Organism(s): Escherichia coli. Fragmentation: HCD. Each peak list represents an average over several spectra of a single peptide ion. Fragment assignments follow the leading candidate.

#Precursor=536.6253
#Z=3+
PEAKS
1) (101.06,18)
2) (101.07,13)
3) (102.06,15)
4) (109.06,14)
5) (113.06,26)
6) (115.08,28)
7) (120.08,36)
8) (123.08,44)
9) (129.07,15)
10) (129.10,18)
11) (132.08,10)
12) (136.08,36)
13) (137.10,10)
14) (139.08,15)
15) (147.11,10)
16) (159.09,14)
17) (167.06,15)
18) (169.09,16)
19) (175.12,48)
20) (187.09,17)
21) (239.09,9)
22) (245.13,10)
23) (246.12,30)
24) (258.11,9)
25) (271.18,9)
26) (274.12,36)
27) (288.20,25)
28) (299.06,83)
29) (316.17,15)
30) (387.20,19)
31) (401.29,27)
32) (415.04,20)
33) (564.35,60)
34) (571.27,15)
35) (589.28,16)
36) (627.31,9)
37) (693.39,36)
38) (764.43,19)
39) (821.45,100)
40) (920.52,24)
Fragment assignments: y1 at 175.12, y2 at 288.20, y3 at 401.29, y4 at 564.35, y5 at 693.39, y6 at 764.43, y7 at 821.45, y8 at 920.52, b2 at 274.12, b3 at 387.20, b5 at 589.28, y2-NH3 at 271.18, b5-H2O at 571.27, a2 at 246.12, GA-CO internal at 101.07, GA internal at 129.07, LM internal at 245.13, GAE internal at 258.11, LMA internal at 316.17, imm. E at 102.06, imm. Y at 136.08, imm. W at 159.09
Best match: SWLMAVVGAEYILR
Confidence: 99%
Lower-ranked matches: n/a
Elemental formula: C75H118N18O19S; Matched intensity: 60%